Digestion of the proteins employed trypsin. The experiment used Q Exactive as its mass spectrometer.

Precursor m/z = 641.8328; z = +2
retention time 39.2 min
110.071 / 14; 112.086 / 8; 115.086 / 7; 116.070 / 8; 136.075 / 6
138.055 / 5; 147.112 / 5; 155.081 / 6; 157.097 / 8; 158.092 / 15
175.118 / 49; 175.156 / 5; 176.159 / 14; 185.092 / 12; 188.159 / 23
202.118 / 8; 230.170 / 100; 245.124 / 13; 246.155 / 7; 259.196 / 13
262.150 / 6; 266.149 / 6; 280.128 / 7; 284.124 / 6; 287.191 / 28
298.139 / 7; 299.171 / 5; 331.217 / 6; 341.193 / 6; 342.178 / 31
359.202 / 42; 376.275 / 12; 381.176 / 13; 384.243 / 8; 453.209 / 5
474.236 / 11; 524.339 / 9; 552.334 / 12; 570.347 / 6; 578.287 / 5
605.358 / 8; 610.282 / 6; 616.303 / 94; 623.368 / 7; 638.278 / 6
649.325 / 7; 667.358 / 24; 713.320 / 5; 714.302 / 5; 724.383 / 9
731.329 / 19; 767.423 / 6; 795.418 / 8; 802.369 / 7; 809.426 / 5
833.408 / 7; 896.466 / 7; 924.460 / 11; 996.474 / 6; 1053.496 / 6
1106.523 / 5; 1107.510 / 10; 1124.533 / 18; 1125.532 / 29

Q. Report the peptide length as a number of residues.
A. Length: 11 residues.

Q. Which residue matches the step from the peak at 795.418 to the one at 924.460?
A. The match is glutamate (E): gap 129.042, residue mass 129.043.

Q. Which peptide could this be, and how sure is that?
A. (+229.16)-GPPAN(+0.98)GAEPSR
Reliability: almost certain, 99%

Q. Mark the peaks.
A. 175.118 (y1), 262.150 (y2), 359.202 (y3), 616.303 (y6), 731.329 (y7), 802.369 (y8), 996.474 (y10), 287.191 (b1), 384.243 (b2), 552.334 (b4), 667.358 (b5), 724.383 (b6), 795.418 (b7), 924.460 (b8), 158.092 (y1-NH3), 245.124 (y2-NH3), 341.193 (y3-H2O), 342.178 (y3-NH3), 713.320 (y7-H2O), 714.302 (y7-NH3), 259.196 (a1), 524.339 (a4), 767.423 (a7), 896.466 (a8), 157.097 (int PS-CO), 185.092 (int PS), 266.149 (int PPA), 280.128 (int AEP-H2O), 284.124 (int PAN(+0.98)), 298.139 (int AEP), 381.176 (int PPAN(+0.98)), 112.086 (immonium R-NH3), 230.170 (whole tag)